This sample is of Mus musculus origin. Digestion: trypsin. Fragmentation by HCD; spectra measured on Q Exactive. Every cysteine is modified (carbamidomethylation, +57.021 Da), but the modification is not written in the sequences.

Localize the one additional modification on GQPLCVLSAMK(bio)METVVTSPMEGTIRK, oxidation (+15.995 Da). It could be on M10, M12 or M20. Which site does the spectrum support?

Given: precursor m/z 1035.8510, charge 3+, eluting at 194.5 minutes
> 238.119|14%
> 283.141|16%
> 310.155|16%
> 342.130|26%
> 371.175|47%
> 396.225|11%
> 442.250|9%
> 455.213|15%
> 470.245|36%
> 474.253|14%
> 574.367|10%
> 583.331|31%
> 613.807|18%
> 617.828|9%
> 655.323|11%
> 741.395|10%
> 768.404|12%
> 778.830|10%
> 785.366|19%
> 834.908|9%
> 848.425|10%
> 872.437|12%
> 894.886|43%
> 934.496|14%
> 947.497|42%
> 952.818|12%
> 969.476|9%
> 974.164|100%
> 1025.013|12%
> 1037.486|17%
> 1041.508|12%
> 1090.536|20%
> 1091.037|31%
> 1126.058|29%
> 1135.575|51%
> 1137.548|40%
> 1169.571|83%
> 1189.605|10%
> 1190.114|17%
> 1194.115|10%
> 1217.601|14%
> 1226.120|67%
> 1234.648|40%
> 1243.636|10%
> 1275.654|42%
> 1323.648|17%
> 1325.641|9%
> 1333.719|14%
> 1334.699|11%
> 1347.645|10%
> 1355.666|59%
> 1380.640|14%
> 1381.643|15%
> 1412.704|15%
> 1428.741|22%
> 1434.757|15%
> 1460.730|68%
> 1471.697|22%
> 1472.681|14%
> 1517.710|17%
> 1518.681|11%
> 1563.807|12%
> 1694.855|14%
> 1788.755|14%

Ion(s) y8 at 947.497, y10 at 1135.575 and y11 at 1234.648: match for M20, no match for M12. Fits M20, not M10: y8 at 947.497, y10 at 1135.575 and y11 at 1234.648. Answer: M20 (GQPLCVLSAMK(bio)METVVTSPM(ox)EGTIRK).

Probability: 85%
Ion assignments: 283.141: b3, 371.175: int(PLC), 396.225: b4, 470.245: int(PLCV), 474.253: y8++, 574.367: y5, 583.331: int(PLCVL), 617.828: y11++, 655.323: b6, 768.404: b7, 947.497: y8, 1025.013: y16++, 1090.536: y17++, 1091.037: y17++ iso1, 1126.058: y18++, 1135.575: y10, 1169.571: y19++, 1194.115: y20-CH4SO++, 1226.120: y20++, 1234.648: y11, 1275.654: y21++, 1333.719: y12, 1355.666: y22++, 1434.757: y13, 1460.730: y24++, 1471.697: b25-NH3++, 1563.807: y14, 1694.855: y15